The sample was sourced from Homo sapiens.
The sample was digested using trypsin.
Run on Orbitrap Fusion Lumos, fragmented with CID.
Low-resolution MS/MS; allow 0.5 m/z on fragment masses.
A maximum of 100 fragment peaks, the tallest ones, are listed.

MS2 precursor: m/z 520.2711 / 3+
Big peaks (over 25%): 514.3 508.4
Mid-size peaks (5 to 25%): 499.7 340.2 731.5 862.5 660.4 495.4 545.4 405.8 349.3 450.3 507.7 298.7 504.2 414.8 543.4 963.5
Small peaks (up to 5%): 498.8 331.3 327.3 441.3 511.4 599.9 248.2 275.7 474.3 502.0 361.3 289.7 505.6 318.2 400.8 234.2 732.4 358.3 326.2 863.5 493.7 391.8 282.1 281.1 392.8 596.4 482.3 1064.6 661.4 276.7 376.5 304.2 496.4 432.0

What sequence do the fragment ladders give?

The precursor at m/z 520.2711 with charge 3+ has a neutral mass of 1557.791 Da.

y ions read from the C-terminal end; the starting point is water plus a proton (19.018):
y2 361.3: +342.3 = a gap consistent with R + W
y3 474.3: +113.0 = L/I
y4 545.4: +71.1 = A
y5 660.4: +115.0 = D
y6 731.5: +71.1 = A
y7 862.5: +131.0 = M
y8 963.5: +101.0 = T
y9 1064.6: +101.1 = T
Difference between MH+ and the last y ion: 494.2 = a gap consistent with H + Q, after taking off the terminal +229.16

Series: b; read from: N-terminus; start: a proton (1.007):
b? 358.3: +357.3 = a gap consistent with Q, or A + G, after taking off the terminal +229.16
b? 495.4: +137.1 = H

Together the steps give (357.3 Da)HTTMADAL(342.3 Da), with each open stretch written as its mass. Mass does not tell L from I, so L stands for either.

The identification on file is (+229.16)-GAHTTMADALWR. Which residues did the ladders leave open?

357.3: (+229.16)-GA, 357.222 by calculation
342.3: WR, 342.180 by calculation
The whole peptide comes to 1557.792 Da, against 1557.791 measured.

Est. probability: 0.99
Peak labels:
ion	m/z
y2	361.3
y3	474.3
y4	545.4
y5	660.4
y6	731.5
y7	862.5
y8	963.5
y9	1064.6
b2	358.3
b3	495.4
b3^2	248.2
b4^2	298.7
b5^2	349.3
b6^2	414.8
b7^2	450.3
b8^2	507.7
b9^2	543.4
b10^2	599.9
b2-18	340.2
b6-18^2	405.8
b7-18^2	441.3
b8-18^2	498.8
prec-18^3	514.3
b3+i	496.4
y5+i	661.4
y6+i	732.4
y7+i	863.5